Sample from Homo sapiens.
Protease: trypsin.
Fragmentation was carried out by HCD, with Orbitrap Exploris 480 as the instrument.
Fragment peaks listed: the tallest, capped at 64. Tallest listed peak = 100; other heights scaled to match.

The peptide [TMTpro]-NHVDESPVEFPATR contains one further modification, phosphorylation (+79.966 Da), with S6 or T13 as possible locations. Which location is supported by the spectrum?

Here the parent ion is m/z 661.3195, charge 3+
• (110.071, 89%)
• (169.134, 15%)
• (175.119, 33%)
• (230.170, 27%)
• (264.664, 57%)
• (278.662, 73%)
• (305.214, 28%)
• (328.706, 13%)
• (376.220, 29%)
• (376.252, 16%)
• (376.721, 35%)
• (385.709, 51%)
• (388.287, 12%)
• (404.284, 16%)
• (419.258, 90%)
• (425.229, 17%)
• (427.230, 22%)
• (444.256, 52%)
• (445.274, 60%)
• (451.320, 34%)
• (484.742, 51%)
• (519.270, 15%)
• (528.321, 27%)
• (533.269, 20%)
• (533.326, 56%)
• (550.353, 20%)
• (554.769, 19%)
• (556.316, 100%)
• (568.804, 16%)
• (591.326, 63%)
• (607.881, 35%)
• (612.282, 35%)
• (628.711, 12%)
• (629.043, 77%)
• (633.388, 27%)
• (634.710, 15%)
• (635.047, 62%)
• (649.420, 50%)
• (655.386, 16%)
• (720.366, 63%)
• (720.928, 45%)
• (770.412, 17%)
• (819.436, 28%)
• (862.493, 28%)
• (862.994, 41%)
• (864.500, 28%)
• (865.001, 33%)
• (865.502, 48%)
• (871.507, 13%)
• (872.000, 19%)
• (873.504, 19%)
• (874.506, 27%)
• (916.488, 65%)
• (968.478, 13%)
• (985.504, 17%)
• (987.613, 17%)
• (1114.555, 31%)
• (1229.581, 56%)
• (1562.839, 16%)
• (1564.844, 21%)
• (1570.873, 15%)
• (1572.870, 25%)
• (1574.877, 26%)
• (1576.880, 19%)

S6, not T13, is consistent with y5 at 591.326, y6 at 720.366 and y8 at 916.488. Position of the modification: S6. Written out: [TMTpro]-NHVDES[Phospho]PVEFPATR.

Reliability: 0.99
What each peak is: 556.316 b2, 419.258 b1, 110.071 immonium H, 278.662 b2^2+, 916.488 y8, 591.326 y5, 720.366 y6, 1229.581 y11-H3PO4, 444.256 y4, 484.742 b6-H3PO4^2+, 385.709 b4^2+, 175.119 y1, 1114.555 y10-H3PO4, 819.436 y7, 305.214 whole tag, 528.321 a2, 427.230 y4-NH3, 533.269 b7-H3PO4^2+, 770.412 b4, 985.504 y9-H3PO4, 655.386 b3, 968.478 b6-H3PO4